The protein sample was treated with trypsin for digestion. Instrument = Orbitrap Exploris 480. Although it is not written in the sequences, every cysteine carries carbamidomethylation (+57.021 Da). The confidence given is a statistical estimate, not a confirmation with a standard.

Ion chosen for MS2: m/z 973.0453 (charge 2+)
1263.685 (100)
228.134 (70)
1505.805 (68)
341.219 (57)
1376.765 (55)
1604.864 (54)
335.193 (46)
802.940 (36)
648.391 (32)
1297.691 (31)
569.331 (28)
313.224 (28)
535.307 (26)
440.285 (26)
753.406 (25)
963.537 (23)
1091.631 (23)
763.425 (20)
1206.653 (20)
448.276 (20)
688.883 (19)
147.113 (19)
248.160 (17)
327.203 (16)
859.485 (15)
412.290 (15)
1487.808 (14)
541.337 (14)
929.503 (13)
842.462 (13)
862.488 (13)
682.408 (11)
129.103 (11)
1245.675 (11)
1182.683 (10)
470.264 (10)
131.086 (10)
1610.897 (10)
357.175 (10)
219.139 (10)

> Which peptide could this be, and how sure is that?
{"GGLIVELGDKTVDLSISTK": 0.99}

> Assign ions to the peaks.
129.103 = y1-H2O; 147.113 = y1; 228.134 = b3; 248.160 = y2; 313.224 = a4; 335.193 = y3; 341.219 = b4; 412.290 = a5; 440.285 = b5; 448.276 = y4; 535.307 = y5; 541.337 = a6; 569.331 = b6; 648.391 = y6; 682.408 = b7; 688.883 = y13(2+); 753.406 = y14(2+); 763.425 = y7; 802.940 = y15(2+); 859.485 = y16(2+); 862.488 = y8; 963.537 = y9; 1091.631 = y10; 1182.683 = b12; 1206.653 = y11; 1245.675 = y12-H2O; 1263.685 = y12; 1297.691 = b13; 1376.765 = y13; 1487.808 = y14-H2O; 1505.805 = y14; 1604.864 = y15; 1610.897 = b16

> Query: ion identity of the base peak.
That's y12 at m/z 1263.685, in other words the last 12 residues (GDKTVDLSISTK), charge 1+.

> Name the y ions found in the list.
y1, y2, y3, y4, y5, y6, y7, y8, y9, y10, y11, y12, y13, y14, y15 and y16.